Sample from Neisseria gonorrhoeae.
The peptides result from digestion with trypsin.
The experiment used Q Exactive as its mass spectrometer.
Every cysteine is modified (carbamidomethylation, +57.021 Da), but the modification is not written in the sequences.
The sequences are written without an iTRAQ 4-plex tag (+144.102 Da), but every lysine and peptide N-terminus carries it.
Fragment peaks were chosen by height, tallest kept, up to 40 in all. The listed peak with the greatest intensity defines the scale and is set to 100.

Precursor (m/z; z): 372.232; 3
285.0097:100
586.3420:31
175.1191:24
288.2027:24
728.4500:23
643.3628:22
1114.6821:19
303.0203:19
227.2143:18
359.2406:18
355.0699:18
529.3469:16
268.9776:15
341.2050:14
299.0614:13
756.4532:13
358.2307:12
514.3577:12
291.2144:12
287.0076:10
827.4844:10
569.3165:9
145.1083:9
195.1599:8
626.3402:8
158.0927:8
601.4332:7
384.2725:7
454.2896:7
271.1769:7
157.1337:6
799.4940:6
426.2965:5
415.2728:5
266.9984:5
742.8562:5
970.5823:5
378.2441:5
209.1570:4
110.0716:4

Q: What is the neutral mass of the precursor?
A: The value is 1113.674 Da, the product of (m/z − 1.00728) and 3.

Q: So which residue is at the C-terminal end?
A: R = arginine.

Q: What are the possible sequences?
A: {"GRLDGLAIR": "99%"}

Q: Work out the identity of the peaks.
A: 175.1191 = y1 +R, 288.2027 = y2 +I, 359.2406 = y3 +A, 529.3469 = y5 +GL, 358.2307 = b2 +GR, 586.3420 = b4 +LD, 643.3628 = b5 +G, 756.4532 = b6 +L, 827.4844 = b7 +A, 158.0927 = y1-NH3, 271.1769 = y2-NH3, 341.2050 = b2-NH3, 454.2896 = b3-NH3, 569.3165 = b4-NH3, 626.3402 = b5-NH3, 728.4500 = a6, 799.4940 = a7, 1114.6821 = precursor, 145.1083 = whole tag

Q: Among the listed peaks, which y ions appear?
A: y1, y2, y3 and y5.